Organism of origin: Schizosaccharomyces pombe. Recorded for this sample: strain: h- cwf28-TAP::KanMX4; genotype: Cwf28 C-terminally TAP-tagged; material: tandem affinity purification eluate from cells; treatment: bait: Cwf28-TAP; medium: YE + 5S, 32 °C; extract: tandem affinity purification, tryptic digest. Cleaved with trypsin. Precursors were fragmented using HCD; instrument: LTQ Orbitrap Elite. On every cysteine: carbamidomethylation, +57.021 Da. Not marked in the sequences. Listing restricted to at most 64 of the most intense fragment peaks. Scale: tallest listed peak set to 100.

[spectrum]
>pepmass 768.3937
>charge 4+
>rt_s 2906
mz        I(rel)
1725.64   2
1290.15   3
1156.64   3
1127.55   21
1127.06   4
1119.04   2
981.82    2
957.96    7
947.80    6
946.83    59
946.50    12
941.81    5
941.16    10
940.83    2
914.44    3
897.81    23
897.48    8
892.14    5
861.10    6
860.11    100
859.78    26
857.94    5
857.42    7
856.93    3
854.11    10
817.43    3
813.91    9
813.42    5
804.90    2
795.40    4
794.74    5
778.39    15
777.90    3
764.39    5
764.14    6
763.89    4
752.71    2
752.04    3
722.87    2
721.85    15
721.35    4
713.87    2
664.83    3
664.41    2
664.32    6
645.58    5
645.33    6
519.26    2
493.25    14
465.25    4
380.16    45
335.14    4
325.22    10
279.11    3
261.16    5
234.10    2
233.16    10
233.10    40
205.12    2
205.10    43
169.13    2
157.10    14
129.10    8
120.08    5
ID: TMFLPVKPLESNSALN(deam)SQNEHTEVQKK
Chance of being right: 25%
Also possible: TMFLPVKPLESNSALNSQN(deam)EHTEVQKK (15%); TMFLPVKPLESNSALNSQ(deam)NEHTEVQKK (15%); TMFLPVKPLESNSALNSQNEHTEVQ(deam)KK (15%)
These differ only in where the modification sits.
Observed mass: 3069.546 Da
Peaks accounted for for the first candidate: 120.08 = immonium F, 205.10 = a_2+, 233.10 = b_2+, 233.16 = internal FL-CO, 234.10 = b_2+ isotope, 261.16 = internal FL, 279.11 = internal MF, 325.22 = internal PVK, 380.16 = b_3+, 465.25 = a_4+, 493.25 = b_4+, 519.26 = y_13+++, 664.32 = y_11++, 713.87 = b_13-H2O++, 721.85 = y_12++, 722.87 = b_13++, 752.04 = y_20+++, 763.89 = precursor-H2O++++, 764.14 = precursor-NH3++++, 764.39 = precursor-NH3++++ isotope, 778.39 = y_13++, 794.74 = y_21+++, 804.90 = y_14-H2O++, 813.91 = y_14++, 857.42 = y_15++, 860.11 = y_23+++, 897.48 = b_8-NH3+, 897.81 = y_24+++, 914.44 = y_16++, 946.83 = y_25+++, 957.96 = y_17++, 1119.04 = y_20-NH3++, 1127.55 = y_20++, 1156.64 = b_10+